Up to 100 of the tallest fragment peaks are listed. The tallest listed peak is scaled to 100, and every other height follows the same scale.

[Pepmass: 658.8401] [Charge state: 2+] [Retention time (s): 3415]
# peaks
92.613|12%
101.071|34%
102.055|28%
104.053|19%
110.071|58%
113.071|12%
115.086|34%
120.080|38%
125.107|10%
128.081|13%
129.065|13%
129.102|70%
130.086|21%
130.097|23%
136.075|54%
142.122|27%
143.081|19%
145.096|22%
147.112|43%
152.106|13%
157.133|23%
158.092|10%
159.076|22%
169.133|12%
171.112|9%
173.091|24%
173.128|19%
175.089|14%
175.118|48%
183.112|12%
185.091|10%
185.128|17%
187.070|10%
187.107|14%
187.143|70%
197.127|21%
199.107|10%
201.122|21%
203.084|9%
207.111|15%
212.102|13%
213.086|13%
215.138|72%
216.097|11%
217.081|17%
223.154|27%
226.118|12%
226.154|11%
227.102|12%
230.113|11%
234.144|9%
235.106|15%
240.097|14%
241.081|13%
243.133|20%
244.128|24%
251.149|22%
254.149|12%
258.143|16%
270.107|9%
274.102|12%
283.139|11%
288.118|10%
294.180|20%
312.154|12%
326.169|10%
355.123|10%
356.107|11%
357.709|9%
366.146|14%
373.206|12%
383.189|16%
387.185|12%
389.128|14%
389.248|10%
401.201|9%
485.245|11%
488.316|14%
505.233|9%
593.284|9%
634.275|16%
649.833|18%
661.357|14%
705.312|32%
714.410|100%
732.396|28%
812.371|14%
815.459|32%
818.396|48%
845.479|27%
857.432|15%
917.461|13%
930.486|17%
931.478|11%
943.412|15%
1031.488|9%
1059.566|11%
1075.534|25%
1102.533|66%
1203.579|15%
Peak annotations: 102.055 E immonium, 158.092 y1-NH3, 175.118 y1, 187.143 a2, 197.127 b2-H2O, 215.138 b2, 254.149 b3-H2O, 274.102 int. TGD, 326.169 int. PEV, 357.709 y6^2, 387.185 b4, 389.128 int. TGDD, 389.248 y3, 488.316 y4, 593.284 y11-H2O^2, 649.833 parent-H2O^2, 714.410 y6, 815.459 y7, 930.486 y8, 1102.533 y10, 1203.579 y11
Best hit: LTGDDTPEVLTR [0.99]
Calculated mass: 1315.6620 Da | Share of listed intensity explained: 29% | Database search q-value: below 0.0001 | Neutral mass: 1315.666 Da | Order taken from the database: G3-D4, P7-E8, L10-T11

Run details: The sample comes from Sparus aurata. Sample conditions: material: skin mucus; treatment: hypoxia. The proteins had been digested by trypsin. For these measurements the instrument was Q Exactive.